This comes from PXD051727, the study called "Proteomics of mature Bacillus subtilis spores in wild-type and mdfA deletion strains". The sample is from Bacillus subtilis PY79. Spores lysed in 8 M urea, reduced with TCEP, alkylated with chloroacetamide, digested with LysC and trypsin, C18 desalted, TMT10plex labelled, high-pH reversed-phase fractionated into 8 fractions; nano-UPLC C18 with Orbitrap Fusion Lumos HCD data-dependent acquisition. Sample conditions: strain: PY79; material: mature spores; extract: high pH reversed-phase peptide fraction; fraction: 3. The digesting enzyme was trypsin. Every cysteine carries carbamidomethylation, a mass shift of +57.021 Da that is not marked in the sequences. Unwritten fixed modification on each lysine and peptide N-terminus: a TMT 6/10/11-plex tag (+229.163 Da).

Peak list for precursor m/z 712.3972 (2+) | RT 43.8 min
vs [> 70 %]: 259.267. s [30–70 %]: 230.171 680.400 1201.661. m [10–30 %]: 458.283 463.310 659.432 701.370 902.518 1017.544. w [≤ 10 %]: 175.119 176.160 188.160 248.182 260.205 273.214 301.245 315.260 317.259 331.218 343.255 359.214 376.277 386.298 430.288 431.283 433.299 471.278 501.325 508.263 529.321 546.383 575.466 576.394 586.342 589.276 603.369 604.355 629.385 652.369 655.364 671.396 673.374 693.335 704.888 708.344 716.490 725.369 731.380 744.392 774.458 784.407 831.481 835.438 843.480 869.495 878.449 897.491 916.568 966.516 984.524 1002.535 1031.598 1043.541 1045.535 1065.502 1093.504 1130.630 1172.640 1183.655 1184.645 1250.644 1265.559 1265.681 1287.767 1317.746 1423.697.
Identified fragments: cleaved tag at 230.171, a(1) at 315.260, b(1) at 343.255, y(1) at 376.277, a(2) at 430.288, b(2) at 458.283, y(2) at 463.310, a(3) at 501.325, b(3) at 529.321, y(3) at 576.394, b(4) at 586.342, y(4)-CH4SO at 659.432, a(5) at 673.374, precursor-CH4SO++ at 680.400, b(5) at 701.370, y(5)-CH4SO at 774.458, b(6)-CH4SO at 784.407, y(6)-CH4SO at 831.481, y(6)-NH3 at 878.449, b(7)-CH4SO at 897.491, y(7)-CH4SO at 902.518, y(7) at 966.516, b(8)-CH4SO at 984.524, y(8)-CH4SO at 1017.544
Best candidate: LDAGDM[+15.9949]ISK 99%
Share of listed intensity explained: 52%
Bonds covered: 8 of 8
Protein match: Methionyl-tRNA formyltransferase (fmt, P94463)
Taxon: Bacillus subtilis